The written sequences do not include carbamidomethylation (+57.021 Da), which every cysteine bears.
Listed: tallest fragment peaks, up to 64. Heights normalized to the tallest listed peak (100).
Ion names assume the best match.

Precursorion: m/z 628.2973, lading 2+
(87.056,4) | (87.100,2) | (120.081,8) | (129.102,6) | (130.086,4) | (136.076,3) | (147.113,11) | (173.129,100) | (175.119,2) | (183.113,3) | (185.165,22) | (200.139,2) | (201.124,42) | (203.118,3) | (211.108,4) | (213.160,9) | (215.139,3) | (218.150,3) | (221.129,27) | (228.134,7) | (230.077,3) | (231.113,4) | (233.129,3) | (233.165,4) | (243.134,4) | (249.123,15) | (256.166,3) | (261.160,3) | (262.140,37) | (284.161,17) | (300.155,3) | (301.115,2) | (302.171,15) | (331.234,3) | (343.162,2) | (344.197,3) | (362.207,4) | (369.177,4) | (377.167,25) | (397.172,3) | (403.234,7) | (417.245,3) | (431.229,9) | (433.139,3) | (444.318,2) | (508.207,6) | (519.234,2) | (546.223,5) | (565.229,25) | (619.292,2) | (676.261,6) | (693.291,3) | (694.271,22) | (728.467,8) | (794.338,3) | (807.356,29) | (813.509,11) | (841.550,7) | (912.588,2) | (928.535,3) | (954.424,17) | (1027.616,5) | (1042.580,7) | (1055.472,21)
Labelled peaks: [(147.113, "y1"), (262.140, "y2"), (377.167, "y3"), (508.207, "y4"), (565.229, "y5"), (694.271, "y6"), (807.356, "y7"), (954.424, "y8"), (1055.472, "y9"), (201.124, "b2"), (302.171, "b3"), (129.102, "y1-H2O"), (130.086, "y1-NH3"), (676.261, "y6-H2O"), (519.234, "y9-H2O^2+"), (183.113, "b2-H2O"), (284.161, "b3-H2O"), (431.229, "b4-H2O"), (173.129, "a2"), (619.292, "prec-H2O^2+"), (215.139, "int. LT"), (221.129, "int. TF-CO"), (231.113, "int. TF-H2O"), (233.165, "int. FL-CO"), (243.134, "int. LE"), (249.123, "int. TF"), (261.160, "int. FL"), (300.155, "int. LEG"), (344.197, "int. LTF-H2O"), (362.207, "int. LTF"), (433.139, "int. EGMN(+0.98)"), (120.081, "Imm-F")]
Suggested sequence: SLTFLEGMN(+0.98)DK (firm, 99%)
Calculated mass: 1254.5802 Da; Error: -0.1 ppm; Matched intensity: 76%; Backbone bonds with an ion: 9 of 10; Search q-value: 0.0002; Precursor neutral mass: 1254.580 Da; Stretches of unproven order: S1-L2

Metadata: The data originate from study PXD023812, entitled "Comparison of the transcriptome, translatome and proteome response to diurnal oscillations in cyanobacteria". The biological material was derived from Synechocystis sp. PCC 6803 substr. GT-I. Sample details: strain: PCC 6803 substrain GT-I; material: cells; medium: BG-11; setting: turbidostat photobioreactor, artificial day-night light regime, 7% CO2. The peptides come from proteins digested with trypsin. Run on Q Exactive HF, fragmented with HCD.